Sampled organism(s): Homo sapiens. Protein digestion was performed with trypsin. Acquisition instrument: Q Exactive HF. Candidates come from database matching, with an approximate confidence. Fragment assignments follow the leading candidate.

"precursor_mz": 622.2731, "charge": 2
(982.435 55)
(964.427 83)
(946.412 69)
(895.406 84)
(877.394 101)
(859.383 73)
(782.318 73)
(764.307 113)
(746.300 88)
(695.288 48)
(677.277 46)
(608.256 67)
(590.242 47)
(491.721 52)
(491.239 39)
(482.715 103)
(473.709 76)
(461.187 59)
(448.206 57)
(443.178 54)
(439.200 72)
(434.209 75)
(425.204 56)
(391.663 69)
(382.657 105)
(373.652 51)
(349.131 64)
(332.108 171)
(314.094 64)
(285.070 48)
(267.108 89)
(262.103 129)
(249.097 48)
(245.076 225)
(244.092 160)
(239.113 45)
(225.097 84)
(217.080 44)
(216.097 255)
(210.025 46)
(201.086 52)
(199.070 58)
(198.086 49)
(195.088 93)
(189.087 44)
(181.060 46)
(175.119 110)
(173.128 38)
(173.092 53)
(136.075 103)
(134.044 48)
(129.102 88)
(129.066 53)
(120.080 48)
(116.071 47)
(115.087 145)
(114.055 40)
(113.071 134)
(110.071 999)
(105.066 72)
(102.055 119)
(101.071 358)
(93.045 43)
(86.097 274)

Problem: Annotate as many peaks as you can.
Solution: 134.044: y1+, 262.103: y2+, 349.131: y3+, 267.108: b2+, 461.187: b4+, 608.256: b5+, 695.288: b6+, 782.318: b7+, 391.663: b7++, 895.406: b8+, 448.206: b8++, 982.435: b9+, 491.721: b9++, 244.092: y2-H2O+, 245.076: y2-NH3+, 332.108: y3-NH3+, 249.097: b2-H2O+, 443.178: b4-H2O+, 590.242: b5-H2O+, 677.277: b6-H2O+, 764.307: b7-H2O+, 382.657: b7-H2O++, 877.394: b8-H2O+, 439.200: b8-H2O++, 964.427: b9-H2O+, 482.715: b9-H2O++, 102.055: a1+, 239.113: a2+, 195.088: int HG, 198.086: int SQ-H2O, 216.097: int SQ, 86.097: imm L/I, 101.071: imm Q, 110.071: imm H, 120.080: imm F

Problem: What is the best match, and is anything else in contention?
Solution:
  EHGHFSSLSQD (confidence 99%)

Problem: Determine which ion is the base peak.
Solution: Ion: imm H. m/z: 110.071. Corresponds to the immonium ion of histidine.